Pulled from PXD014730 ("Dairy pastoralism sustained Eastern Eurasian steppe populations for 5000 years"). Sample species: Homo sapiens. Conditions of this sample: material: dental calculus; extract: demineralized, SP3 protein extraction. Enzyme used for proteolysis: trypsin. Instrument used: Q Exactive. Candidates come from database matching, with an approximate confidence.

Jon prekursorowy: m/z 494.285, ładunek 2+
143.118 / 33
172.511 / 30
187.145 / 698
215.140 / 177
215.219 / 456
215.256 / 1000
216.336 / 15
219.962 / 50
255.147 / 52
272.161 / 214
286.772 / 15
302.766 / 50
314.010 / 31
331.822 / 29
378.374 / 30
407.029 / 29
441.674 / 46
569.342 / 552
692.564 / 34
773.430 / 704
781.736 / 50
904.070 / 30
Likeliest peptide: none found